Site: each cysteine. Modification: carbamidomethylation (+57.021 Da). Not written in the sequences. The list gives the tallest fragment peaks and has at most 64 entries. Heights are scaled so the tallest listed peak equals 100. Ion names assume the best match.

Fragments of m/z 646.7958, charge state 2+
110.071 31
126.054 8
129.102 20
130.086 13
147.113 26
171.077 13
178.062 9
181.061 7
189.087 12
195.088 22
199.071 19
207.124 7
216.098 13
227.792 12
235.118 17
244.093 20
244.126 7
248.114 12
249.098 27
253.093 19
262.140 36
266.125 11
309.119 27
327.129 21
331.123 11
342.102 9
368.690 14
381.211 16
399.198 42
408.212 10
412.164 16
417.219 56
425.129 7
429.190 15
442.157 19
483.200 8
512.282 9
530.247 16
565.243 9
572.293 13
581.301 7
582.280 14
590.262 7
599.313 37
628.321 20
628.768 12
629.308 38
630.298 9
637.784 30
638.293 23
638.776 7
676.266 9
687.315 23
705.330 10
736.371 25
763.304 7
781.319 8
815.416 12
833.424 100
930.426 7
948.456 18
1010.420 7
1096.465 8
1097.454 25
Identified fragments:
y1 +K 147.113
y2 +D 262.140
y3 +H 399.198
y4 +I 512.282
y5 +S 599.313
y6 +H 736.371
y6++ 368.690
y7 +P 833.424
y7++ 417.219
y8 +D 948.456
y10++ +SQ 582.280
b7 781.319
y1-H2O 129.102
y1-NH3 130.086
y2-H2O 244.126
y5-H2O 581.301
y7-H2O 815.416
y7-H2O++ 408.212
y9-NH3++ 530.247
b2-H2O 199.071
b3-H2O 327.129
b4-H2O 442.157
b6-H2O 676.266
b7-H2O 763.304
a2 189.087
precursor-H2O++ 637.784
internal-PH-CO 207.124
internal-SQ 216.098
internal-PH 235.118
internal-QD 244.093
internal-HD 253.093
internal-SQD 331.123
internal-PHSIH 572.293
immonium H 110.071
Hits:
1. ESQDPHSIHDK [99%]
Modified residues: none
Molecular formula: C53H81N17O21
Theoretical neutral mass: 1291.5793 Da
Cleavages seen: 9 of 10
Protein: 182 kDa tankyrase-1-binding protein (Tnks1bp1, P58871)

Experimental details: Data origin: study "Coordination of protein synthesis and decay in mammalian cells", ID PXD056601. The sample is from Mus musculus. Digestion protease: trypsin. Fragmentation: HCD; instrument: Orbitrap Exploris 480.